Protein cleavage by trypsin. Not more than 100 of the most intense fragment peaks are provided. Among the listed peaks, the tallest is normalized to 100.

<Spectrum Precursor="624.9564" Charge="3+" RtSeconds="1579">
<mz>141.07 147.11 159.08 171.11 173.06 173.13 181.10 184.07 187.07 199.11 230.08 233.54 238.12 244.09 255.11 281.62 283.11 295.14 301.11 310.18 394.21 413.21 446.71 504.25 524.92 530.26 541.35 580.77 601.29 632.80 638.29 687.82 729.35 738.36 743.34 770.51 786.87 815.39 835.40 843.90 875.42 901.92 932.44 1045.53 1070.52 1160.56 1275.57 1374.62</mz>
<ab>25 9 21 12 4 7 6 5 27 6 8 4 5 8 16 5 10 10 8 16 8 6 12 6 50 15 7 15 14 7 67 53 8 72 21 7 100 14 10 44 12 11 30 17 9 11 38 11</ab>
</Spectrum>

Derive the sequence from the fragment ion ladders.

A neutral mass of 1871.847 Da follows from the precursor at m/z 624.9564 with charge 3+.

y ions read from the C-terminal end; the starting point is water plus a proton (19.018):
y1 147.11: +128.09 = K
y2 310.18: +163.07 = Y
y4 530.26: +220.08 = a mass that would fit G + Y
y5 601.29: +71.03 = A
y6 738.36: +137.07 = H
y7 875.42: +137.06 = H
y8 932.44: +57.02 = G
y9 1045.53: +113.09 = L/I
y10 1160.56: +115.03 = D
y11 1275.57: +115.01 = D
y12 1374.62: +99.05 = V
Subtract the last y ion from the whole peptide (MH+): 498.23 = an open gap

b series, N-terminal residue first, counted from a proton (1.007):
b ion 187.07: +186.06 = a mass that would fit W, or A + D, or E + G
b ion 244.09: +57.02 = G
b ion 301.11: +57.02 = G

From b 301.11, y 1374.62 and the neutral mass: 198.13 = maybe V + V

The steps fix [186.06 Da]GG[198.13 Da]VDDLGHHA[220.08 Da]YK, where a mass stands for residues that they leave open. L stands for leucine or isoleucine, which have the same mass.

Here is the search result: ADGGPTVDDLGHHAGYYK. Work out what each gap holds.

Gap 186.06 -> AD (186.064)
Gap 198.13 -> PT (198.100)
Gap 220.08 -> GY (220.085)
Peptide mass: 1871.844 Da (calculated).

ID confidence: 99%
Explained peaks: 147.11 -> y1; 159.08 -> a2; 171.11 -> internal LG; 173.06 -> internal DG; 181.10 -> internal PT-H2O; 187.07 -> b2; 199.11 -> internal PT; 230.08 -> internal DGG; 244.09 -> b3; 283.11 -> b4-H2O; 301.11 -> b4; 310.18 -> y2; 413.21 -> internal PTVD; 530.26 -> y4; 580.77 -> y10 2+; 601.29 -> y5; 638.29 -> y11 2+; 687.82 -> y12 2+; 729.35 -> y13-H2O 2+; 738.36 -> y6; 786.87 -> y14 2+; 815.39 -> y15 2+; 835.40 -> y16-NH3 2+; 843.90 -> y16 2+; 875.42 -> y7; 932.44 -> y8; 1045.53 -> y9; 1160.56 -> y10; 1275.57 -> y11; 1374.62 -> y12